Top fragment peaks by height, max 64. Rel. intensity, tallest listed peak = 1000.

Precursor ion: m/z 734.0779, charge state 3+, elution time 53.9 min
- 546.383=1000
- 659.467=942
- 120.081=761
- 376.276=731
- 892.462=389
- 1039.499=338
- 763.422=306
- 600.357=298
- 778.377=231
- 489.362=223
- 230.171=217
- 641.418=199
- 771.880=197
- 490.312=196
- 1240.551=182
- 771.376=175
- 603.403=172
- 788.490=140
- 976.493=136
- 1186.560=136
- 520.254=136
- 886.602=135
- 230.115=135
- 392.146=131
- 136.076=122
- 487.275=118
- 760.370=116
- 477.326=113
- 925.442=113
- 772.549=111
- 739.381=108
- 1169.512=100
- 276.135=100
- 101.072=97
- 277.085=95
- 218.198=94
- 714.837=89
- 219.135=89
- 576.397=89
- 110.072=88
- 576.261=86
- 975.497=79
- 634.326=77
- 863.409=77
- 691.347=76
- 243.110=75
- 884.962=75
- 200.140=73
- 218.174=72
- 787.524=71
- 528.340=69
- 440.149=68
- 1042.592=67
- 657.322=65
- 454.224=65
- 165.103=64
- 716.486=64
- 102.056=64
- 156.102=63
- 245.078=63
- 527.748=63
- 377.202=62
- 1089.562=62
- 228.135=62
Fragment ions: y1 376.276, y2 489.362, y3 546.383, y4 659.467, y5 772.549, y6 886.602, b2 487.275, b3 600.357, b4 763.422, b5 892.462, b6 1039.499, b7 1186.560, b6-CH4SO 975.497, internal NI-CO 200.140, internal NI 228.135, internal QN 243.110, internal FQ 276.135, internal EM[+15.9949] 277.085, internal YEM[+15.9949] 440.149, Imm-Q 101.072, Imm-E 102.056, Imm-F 120.081, Imm-Y 136.076, intact tag 230.171
Potential peptides:
#1 [+229.1629]-EQLYEM[+15.9949]FQNILGIK[+229.1629], probability 0.99
Formula: C95[13C]8H164N20[15N]2O28S
Theoretical neutral mass: 2199.2015 Da
Precursor mass error: +4.7 ppm
Intensity explained: 60%
Cleavages seen: 12 of 13
Source protein: Calcium-dependent secretion activator 1 (Cadps, Q62717)
Residues whose order the peaks leave open: E1-Q2

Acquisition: Taxon: Rattus norvegicus. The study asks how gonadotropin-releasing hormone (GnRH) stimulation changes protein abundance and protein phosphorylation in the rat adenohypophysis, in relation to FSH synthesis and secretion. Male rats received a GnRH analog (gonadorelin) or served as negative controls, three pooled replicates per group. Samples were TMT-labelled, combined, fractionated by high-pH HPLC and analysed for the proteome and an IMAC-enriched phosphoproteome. Experimental condition: material: adenohypophysis; multiplexed conditions: negative control and GnRH (gonadorelin) treated. Digested with trypsin. Instrument: Q Exactive HF, HCD.